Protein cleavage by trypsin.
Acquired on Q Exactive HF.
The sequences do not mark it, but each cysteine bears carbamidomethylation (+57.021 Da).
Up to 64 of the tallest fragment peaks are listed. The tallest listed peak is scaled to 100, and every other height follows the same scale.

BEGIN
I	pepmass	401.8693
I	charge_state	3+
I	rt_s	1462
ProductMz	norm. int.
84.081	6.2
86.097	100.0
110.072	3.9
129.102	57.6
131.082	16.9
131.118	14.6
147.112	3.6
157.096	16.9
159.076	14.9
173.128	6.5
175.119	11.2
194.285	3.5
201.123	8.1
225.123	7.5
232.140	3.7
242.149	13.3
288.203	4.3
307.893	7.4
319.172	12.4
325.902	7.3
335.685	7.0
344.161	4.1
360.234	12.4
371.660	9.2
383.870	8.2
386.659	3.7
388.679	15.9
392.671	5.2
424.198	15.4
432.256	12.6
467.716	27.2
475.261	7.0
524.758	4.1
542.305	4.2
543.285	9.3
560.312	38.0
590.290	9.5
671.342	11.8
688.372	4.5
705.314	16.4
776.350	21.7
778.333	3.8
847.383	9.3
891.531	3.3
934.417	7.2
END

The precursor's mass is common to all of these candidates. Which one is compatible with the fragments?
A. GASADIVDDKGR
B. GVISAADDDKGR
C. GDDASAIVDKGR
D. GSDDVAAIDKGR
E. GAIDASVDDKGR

GVISAADDDKGR, labeled B.

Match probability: 99%
What each peak is:
mz,ion
84.081,immonium K-NH3
86.097,immonium L/I
129.102,a2
131.082,int. SA-CO
157.096,b2
159.076,int. SA
173.128,int. IS-CO
175.119,y1
201.123,int. IS
232.140,y2
360.234,y3
388.679,y7++
424.198,y8++
467.716,y9++
475.261,y4
590.290,y5
705.314,y6
776.350,y7
847.383,y8
934.417,y9